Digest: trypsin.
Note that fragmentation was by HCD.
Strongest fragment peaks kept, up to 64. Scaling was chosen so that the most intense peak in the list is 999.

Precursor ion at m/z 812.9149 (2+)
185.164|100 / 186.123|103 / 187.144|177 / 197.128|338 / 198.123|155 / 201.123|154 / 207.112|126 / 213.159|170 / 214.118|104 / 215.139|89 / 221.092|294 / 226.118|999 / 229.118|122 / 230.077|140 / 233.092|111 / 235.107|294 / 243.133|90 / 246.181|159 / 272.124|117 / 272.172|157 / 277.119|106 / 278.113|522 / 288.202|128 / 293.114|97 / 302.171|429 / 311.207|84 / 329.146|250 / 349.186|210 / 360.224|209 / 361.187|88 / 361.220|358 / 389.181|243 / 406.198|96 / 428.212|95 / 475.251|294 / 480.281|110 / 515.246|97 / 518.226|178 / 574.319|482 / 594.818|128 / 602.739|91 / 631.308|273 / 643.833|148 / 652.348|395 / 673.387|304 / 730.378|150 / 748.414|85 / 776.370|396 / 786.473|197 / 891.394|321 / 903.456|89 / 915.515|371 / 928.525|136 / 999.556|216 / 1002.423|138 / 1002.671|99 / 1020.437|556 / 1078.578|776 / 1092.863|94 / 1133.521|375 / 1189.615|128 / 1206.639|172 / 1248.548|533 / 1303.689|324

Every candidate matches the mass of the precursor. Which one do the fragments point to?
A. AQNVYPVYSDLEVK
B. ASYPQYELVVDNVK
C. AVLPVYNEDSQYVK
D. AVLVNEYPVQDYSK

ASYPQYELVVDNVK, candidate B.

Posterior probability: 99%
Ion assignments: [(246.181, "y2"), (329.146, "int(VDN)"), (360.224, "y3"), (389.181, "int(YPQ)"), (406.198, "int(YEL)"), (428.212, "int(VVDN)"), (475.251, "y4"), (518.226, "int(PQYE)"), (574.319, "y5"), (594.818, "y10-H2O^2"), (631.308, "int(PQYEL)"), (643.833, "y11-NH3^2"), (652.348, "y11^2"), (673.387, "y6"), (730.378, "int(PQYELV)"), (786.473, "y7"), (915.515, "y8"), (1078.578, "y9"), (1189.615, "y10-NH3"), (1206.639, "y10"), (1303.689, "y11")]
Likely co-fragmented peptide: YGGVDIEDNWDSVR (2+, m/z 812.86): b2 221.092, b3 278.113, y3 361.220, y6 776.370, y7 891.394, y8 1020.437, y9 1133.521, y10 1248.548